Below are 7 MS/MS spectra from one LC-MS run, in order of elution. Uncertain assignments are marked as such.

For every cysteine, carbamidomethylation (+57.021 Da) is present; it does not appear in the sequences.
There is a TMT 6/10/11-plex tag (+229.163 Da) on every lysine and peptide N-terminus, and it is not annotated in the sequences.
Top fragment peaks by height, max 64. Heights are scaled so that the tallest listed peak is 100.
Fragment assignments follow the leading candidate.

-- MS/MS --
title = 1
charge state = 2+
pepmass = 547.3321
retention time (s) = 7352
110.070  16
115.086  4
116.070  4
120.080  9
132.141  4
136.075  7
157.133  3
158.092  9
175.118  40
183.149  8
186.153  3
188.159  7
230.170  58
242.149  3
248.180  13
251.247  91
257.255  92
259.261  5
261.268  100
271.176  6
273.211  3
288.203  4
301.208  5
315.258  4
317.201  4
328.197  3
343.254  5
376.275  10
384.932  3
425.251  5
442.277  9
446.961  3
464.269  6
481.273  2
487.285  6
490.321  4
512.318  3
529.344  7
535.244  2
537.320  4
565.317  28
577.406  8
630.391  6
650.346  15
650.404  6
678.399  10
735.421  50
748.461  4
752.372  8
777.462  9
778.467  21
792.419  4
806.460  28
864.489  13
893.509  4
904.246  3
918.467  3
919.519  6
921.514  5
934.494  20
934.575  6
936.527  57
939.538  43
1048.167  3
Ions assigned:
175.118 y1 +R
288.203 y2 +L
529.344 y5 +LGA
630.391 y6 +T
777.462 y7 +F
317.201 b1 +S
464.269 b2 +F
565.317 b3 +T
678.399 b4 +L
735.421 b5 +G
806.460 b6 +A
158.092 y1-NH3
271.176 y2-NH3
512.318 y5-NH3
537.320 a3
650.404 a4
778.467 a6
242.149 LGA internal
120.080 imm(F)
230.170 cleaved tag
Best hit: SFTLGALR (99%)
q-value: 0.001
Residues whose order the peaks leave open: none

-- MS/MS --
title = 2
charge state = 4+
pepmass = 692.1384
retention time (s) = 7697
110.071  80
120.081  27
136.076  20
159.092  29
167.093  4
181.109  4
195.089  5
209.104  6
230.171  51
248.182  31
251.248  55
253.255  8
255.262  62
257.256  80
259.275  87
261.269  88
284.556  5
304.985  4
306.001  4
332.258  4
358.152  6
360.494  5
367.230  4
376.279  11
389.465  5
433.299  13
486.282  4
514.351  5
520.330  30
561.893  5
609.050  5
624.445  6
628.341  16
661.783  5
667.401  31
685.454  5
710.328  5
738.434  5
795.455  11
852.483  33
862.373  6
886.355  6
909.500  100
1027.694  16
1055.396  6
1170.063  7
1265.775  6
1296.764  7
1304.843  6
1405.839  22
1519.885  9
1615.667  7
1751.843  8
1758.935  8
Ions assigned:
376.279 y1 +K
433.299 y2 +G
520.330 y3 +S
667.401 y4 +F
738.434 y5 +A
795.455 y6 +G
852.483 y7 +G
909.500 y8 +G
1027.694 b5
514.351 b5(2+)
1405.839 b9
167.093 HG-CO internal
181.109 AH-CO internal
195.089 HG internal
209.104 AH internal
358.152 GGWG internal
110.071 imm(H)
120.081 imm(F)
136.076 imm(Y)
159.092 imm(W)
230.171 cleaved tag
Best hit: KIIVDTYGGWGAHGGGAFSGK (99%)
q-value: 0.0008
Residues whose order the peaks leave open: K1-D5, T6-G9, W10-H13

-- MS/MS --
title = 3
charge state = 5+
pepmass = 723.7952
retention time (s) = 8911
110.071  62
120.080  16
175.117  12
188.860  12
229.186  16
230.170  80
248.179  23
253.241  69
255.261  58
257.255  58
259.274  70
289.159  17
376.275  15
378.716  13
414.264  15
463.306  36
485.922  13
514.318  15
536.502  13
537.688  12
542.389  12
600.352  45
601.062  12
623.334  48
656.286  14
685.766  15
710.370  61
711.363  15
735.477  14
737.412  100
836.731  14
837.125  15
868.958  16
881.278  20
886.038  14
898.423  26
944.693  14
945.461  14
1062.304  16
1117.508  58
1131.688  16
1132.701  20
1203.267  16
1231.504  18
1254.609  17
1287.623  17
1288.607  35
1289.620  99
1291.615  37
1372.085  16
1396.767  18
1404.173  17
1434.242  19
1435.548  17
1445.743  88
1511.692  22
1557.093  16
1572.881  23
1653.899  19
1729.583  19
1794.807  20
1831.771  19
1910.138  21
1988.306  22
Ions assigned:
376.275 y1 +K
463.306 y2 +S
623.334 y3 +C
710.370 y4 +S
898.423 y6 +GM
600.352 b4
737.412 b5 +H
110.071 imm(H)
120.080 imm(F)
230.170 cleaved tag
Best hit: ALADHHVFLEGTLLKPNMVTAGMSCSK (90%)
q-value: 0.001
Residues whose order the peaks leave open: A1-D4, H6-A21, G22-M23

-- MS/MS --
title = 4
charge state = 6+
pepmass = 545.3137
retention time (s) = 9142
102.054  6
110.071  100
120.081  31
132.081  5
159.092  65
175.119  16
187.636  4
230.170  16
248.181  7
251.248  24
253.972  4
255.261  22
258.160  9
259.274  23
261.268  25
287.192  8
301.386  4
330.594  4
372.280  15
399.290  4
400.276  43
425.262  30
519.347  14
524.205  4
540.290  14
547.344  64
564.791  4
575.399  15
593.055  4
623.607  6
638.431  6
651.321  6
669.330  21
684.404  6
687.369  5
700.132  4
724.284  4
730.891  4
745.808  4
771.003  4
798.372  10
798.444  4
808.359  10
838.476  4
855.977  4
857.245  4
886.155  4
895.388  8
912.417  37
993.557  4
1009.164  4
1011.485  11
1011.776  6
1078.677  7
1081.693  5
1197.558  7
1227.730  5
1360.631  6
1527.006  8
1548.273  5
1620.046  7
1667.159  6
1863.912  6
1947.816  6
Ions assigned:
175.119 y1 +R
425.262 y3 +HL
540.290 y4 +D
669.330 y5 +E
798.372 y6 +E
912.417 y7 +N
1011.485 y8 +V
1197.558 y9 +W
287.192 b1 +G
400.276 b2 +I
547.344 b3 +F
684.404 b4 +H
798.444 b5 +N
651.321 y5-H2O
895.388 y7-NH3
372.280 a2
519.347 a3
102.054 imm(E)
110.071 imm(H)
120.081 imm(F)
159.092 imm(W)
230.170 cleaved tag
Best hit: GIFHNPKKTFLVWVNEEDHLR (99%)
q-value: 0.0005
Residues whose order the peaks leave open: P6-V12, H19-L20

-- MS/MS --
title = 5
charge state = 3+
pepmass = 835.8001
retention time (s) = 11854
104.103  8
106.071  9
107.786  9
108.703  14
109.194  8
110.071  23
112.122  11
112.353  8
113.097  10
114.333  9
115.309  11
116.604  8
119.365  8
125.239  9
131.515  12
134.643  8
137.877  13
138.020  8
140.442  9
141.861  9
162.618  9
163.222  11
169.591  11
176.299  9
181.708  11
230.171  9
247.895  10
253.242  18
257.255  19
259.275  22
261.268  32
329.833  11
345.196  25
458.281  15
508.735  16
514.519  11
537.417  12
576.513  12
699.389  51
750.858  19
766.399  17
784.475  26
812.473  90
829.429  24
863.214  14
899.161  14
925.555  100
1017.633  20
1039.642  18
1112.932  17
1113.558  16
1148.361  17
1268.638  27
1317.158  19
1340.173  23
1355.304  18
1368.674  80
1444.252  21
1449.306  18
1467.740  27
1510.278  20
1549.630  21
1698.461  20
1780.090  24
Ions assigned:
829.429 y7
1113.558 y9 +FH
1368.674 y12 +TGP
1467.740 y13 +V
345.196 b1 +D
458.281 b2 +L
699.389 b5 +PSG
812.473 b6 +L
925.555 b7 +L
784.475 a6
110.071 imm(H)
230.171 cleaved tag
Best hit: DLPSGLLLVTGPFHLNGCPLR (90%)
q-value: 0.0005
Residues whose order the peaks leave open: P3-G5, T10-P12, F13-H14, L15-R21

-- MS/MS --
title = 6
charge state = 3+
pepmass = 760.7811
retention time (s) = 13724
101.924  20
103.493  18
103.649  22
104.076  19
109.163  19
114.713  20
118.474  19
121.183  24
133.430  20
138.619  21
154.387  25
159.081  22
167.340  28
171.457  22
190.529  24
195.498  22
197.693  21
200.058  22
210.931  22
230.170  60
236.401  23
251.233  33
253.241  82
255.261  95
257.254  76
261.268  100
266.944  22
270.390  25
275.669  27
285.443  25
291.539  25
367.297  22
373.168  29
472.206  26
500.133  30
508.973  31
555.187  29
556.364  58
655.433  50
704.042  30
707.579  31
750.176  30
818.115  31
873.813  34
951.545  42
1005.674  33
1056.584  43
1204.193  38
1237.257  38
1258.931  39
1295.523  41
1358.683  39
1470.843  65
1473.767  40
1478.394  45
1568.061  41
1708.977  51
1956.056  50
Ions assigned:
1056.584 y9
556.364 b3 +NVL
655.433 b4 +V
230.170 cleaved tag
Best hit: NVLVLGATNIPWVLDSAIR (60%)

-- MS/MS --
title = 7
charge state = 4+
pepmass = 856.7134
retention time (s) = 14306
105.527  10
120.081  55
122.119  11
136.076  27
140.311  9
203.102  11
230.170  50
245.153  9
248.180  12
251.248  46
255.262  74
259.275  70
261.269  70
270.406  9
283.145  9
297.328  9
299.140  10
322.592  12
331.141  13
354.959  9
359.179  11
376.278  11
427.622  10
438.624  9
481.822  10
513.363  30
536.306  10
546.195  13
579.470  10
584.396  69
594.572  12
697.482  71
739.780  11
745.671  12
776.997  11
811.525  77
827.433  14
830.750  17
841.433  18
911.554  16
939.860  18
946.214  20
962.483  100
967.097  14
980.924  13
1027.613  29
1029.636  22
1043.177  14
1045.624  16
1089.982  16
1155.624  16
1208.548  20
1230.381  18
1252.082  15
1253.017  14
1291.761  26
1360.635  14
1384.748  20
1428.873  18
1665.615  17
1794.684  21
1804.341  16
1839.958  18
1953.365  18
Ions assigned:
376.278 y1 +K
536.306 y2 +C
962.483 y6
513.363 b3 +LGL
584.396 b4 +A
697.482 b5 +L
811.525 b6 +N
1045.624 b8 +FS
1291.761 b10 +VF
1027.613 b8-H2O
120.081 imm(F)
136.076 imm(Y)
230.170 cleaved tag
Best hit: LGLALNFSVFYYEIMNKPEEACK (90%)
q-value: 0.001
Residues whose order the peaks leave open: L1-L3, F7-S8, V9-F10, Y11-K17, P18-A21

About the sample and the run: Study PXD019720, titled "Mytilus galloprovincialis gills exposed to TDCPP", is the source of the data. The sample was obtained from Mytilus galloprovincialis. The sample: run type: fraction series; material: gills; mixed conditions: control, solvent control (acetone) and TDCPP 10 µg/L at 7 and 28 days; extract: high pH reversed-phase peptide fraction; fraction: fraction 8. Protease: trypsin. The mass spectrometer was LTQ Orbitrap Elite.